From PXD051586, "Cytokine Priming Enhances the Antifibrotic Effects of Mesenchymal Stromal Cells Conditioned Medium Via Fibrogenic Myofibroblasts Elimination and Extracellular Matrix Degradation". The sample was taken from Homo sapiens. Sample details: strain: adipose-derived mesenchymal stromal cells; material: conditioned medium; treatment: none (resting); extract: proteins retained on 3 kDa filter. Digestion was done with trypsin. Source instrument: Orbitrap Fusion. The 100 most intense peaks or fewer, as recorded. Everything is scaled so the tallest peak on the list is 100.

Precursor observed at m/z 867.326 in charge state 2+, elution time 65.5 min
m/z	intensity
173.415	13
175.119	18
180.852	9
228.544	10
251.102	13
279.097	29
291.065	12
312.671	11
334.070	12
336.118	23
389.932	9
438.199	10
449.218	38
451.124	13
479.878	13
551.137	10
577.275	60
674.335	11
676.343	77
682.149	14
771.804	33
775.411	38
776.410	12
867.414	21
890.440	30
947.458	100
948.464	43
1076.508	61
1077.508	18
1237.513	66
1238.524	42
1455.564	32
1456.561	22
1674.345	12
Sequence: YDGC(+58.01)C(+58.01)EGDVVQC(+58.01)IR (confidence 99%)
Elemental formula: C68H104N18O29S3; Calculated monoisotopic mass: 1732.6379 Da; Matched intensity: 80%; Bond coverage: 11 of 13; Cleavage: one end was not made by the enzyme
Interpreted peaks: 175.119 y1+ | 449.218 y3+ | 577.275 y4+ | 676.343 y5+ | 775.411 y6+ | 890.440 y7+ | 947.458 y8+ | 1076.508 y9+ | 1237.513 y10+ | 1455.564 y12+ | 279.097 b2+ | 336.118 b3+ | 251.102 a2+ | 291.065 internal C(+58.01)E | 334.070 internal DGC(+58.01) | 776.410 y6+ iso1 | 948.464 y8+ iso1 | 1077.508 y9+ iso1 | 1238.524 y10+ iso1 | 1456.561 y12+ iso1